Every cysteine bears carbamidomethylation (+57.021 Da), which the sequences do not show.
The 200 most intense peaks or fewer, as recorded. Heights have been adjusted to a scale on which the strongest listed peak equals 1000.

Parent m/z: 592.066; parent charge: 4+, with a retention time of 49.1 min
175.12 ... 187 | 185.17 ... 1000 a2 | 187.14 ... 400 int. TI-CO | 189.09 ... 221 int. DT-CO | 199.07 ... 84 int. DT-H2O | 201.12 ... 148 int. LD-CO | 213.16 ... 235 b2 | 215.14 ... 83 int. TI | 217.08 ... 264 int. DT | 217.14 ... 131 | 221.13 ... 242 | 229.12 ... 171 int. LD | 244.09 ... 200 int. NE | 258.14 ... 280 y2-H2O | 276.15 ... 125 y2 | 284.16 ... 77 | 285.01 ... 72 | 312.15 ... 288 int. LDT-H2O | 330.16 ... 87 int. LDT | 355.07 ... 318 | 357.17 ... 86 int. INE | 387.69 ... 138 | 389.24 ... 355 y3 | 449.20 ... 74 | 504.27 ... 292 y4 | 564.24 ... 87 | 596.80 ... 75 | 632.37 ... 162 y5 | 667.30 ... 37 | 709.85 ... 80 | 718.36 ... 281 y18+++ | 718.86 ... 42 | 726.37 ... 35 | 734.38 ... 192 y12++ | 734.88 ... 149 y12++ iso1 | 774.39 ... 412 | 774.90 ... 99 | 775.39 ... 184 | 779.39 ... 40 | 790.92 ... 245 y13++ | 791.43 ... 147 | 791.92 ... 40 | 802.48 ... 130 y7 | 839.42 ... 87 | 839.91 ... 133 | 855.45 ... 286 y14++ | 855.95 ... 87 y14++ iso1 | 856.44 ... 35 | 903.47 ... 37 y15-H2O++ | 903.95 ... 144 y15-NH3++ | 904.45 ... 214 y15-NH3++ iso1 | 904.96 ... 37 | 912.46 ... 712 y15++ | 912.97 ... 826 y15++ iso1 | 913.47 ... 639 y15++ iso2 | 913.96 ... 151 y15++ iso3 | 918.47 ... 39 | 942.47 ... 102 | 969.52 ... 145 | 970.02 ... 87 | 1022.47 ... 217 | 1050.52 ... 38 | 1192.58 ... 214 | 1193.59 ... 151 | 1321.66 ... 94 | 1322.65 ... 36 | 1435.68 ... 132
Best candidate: VLDTINEIQERHDAVKDIEK
Reliability: firm
Chemical formula: C101H169N29O36; Theoretical neutral mass: 2364.2285 Da; Matched intensity: 68%; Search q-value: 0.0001; From protein: Syntaxin-121 (SYP121, Q9ZSD4); Location: 210-229; Stretches of unproven order: V1-L2, D3-I5, Q9-D13, A14-V15, E19-K20

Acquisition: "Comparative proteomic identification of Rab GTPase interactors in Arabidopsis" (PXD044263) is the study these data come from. Sample species: Arabidopsis thaliana. Experimental condition: strain: Col-0; material: roots; treatment: naphthyl acetic acid; dose: 5 µM; time: 3 days after treatment (17 days growth); medium: 0.3x Murashige and Skoog, 1% sucrose, liquid; extract: anti-GFP co-immunoprecipitation of crosslinked microsomes. Proteins were digested with trypsin. Measurements were performed with Q Exactive as the instrument.